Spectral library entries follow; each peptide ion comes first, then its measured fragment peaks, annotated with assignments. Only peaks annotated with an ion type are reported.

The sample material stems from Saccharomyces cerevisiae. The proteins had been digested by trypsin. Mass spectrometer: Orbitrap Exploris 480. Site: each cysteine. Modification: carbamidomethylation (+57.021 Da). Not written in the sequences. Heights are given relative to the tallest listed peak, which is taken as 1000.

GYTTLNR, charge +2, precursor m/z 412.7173
136.076 | 967 (imm(Y))
175.119 | 268 (y1)
193.097 | 1000 (a2)
221.092 | 119 (b2)
289.162 | 104 (y2)
322.137 | 78 (b3)
375.199 | 108 (y6-H2O++)
402.248 | 272 (y3)
403.711 | 111 (precursor-H2O++)
503.291 | 331 (y4)
604.341 | 755 (y5)
Conf.: 98%

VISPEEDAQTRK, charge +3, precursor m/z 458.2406
129.102 | 376 (y1-H2O)
130.086 | 128 (y1-NH3)
147.113 | 88 (y1)
157.097 | 303 (int SP-CO)
185.093 | 127 (int SP)
185.165 | 1000 (a2)
199.107 | 138 (int PE-CO)
213.159 | 199 (b2)
227.103 | 191 (int PE)
303.215 | 132 (y2)
314.134 | 113 (int SPE)
356.143 | 92 (int PEE)
404.257 | 95 (y3)
479.734 | 128 (y8-H2O++)
537.266 | 509 (y9++)
580.783 | 367 (y10++)
603.355 | 248 (y5)
718.389 | 303 (y6)
847.427 | 443 (y7)
976.467 | 314 (y8)
Conf.: 99%

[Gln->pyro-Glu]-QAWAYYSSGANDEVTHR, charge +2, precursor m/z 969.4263
136.076 | 115 (imm(Y))
159.092 | 166 (imm(W))
175.120 | 127 (y1)
207.112 | 26 (int AY-CO)
235.107 | 34 (int AY)
258.124 | 34 (int AW)
299.140 | 50 (int YY-CO)
312.178 | 99 (y2)
327.135 | 25 (int YY)
341.162 | 71 (a3)
369.156 | 765 (b3)
412.198 | 127 (a4)
413.227 | 133 (y3)
440.193 | 1000 (b4)
512.297 | 60 (y4)
575.263 | 50 (a5)
586.776 | 25 (y11++)
603.256 | 154 (b5)
641.337 | 128 (y5)
668.302 | 35 (y12++)
756.364 | 64 (y6)
853.374 | 32 (y7-NH3)
870.410 | 77 (y7)
941.443 | 50 (y8)
998.462 | 152 (y9)
1085.494 | 188 (y10)
1155.509 | 36 (y11-NH3)
1172.531 | 343 (y11)
1318.565 | 40 (y12-NH3)
1335.595 | 187 (y12)
1336.588 | 222 (y12 isotope)
1498.644 | 45 (y13)
Conf.: 99%